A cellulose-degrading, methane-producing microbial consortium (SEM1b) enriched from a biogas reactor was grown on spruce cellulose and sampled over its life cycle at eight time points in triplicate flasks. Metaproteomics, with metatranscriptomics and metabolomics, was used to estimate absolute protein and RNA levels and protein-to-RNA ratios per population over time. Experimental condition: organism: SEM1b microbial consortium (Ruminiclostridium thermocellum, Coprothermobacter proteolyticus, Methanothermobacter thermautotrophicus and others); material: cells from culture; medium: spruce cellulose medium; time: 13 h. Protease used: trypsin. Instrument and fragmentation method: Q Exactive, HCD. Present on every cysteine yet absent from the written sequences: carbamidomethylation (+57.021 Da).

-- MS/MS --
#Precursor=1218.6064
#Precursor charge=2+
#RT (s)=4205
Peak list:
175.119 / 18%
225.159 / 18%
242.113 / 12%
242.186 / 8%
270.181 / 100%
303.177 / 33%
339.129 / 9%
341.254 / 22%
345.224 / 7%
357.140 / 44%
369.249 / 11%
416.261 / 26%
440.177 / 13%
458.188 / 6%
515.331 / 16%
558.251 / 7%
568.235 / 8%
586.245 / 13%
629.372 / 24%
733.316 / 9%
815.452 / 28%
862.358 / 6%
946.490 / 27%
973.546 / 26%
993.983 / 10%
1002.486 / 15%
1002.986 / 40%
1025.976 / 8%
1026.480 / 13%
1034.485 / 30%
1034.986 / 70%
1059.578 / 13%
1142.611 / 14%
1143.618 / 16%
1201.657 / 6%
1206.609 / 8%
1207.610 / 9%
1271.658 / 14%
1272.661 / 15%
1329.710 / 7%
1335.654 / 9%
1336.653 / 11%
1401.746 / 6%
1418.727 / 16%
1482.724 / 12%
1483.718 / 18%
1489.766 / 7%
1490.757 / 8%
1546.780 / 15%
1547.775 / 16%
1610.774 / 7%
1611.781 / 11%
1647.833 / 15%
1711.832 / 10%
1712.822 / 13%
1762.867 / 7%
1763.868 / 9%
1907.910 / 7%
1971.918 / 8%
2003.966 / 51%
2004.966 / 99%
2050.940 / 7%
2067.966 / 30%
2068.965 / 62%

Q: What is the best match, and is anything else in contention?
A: VGIVPGSDTGAFEM(+15.99)LMWNVLGAR
Estimated probability: 99%

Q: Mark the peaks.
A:
y1 175.119
PGS internal 242.113
a3 242.186
b3 270.181
y3 303.177
a4 341.254
PGSD internal 357.140
b4 369.249
y4 416.261
PGSDT internal 458.188
y5 515.331
y6 629.372
y7 815.452
y8 946.490
y19-CH4SO^2+ 1002.486
y19-NH3^2+ 1025.976
y19-NH3^2+ isotope 1026.480
y19^2+ 1034.485
y19^2+ isotope 1034.986
y9 1059.578
y10-CH4SO 1142.611
y10-CH4SO isotope 1143.618
y10 1206.609
y10 isotope 1207.610
y11-CH4SO 1271.658
y11-CH4SO isotope 1272.661
y11 1335.654
y11 isotope 1336.653
y12-CH4SO 1418.727
y12 1482.724
y12 isotope 1483.718
y13-CH4SO 1489.766
y14-CH4SO 1546.780
y14-CH4SO isotope 1547.775
y14 1610.774
y14 isotope 1611.781
y15-CH4SO 1647.833
y15 1711.832
y15 isotope 1712.822
y16-CH4SO 1762.867
y16-CH4SO isotope 1763.868
y19-CH4SO 2003.966
y19-CH4SO isotope 2004.966
y19-NH3 2050.940
y19 2067.966
y19 isotope 2068.965

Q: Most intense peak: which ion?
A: Ion: b3. m/z: 270.181. Corresponds to the first 3 residues (VGI), charge 1+.

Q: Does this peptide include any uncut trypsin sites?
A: Count: 0.

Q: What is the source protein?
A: phosphoserine transaminase (Cthe_0295, A3DC54, Acetivibrio thermocellus), residues 65 to 87.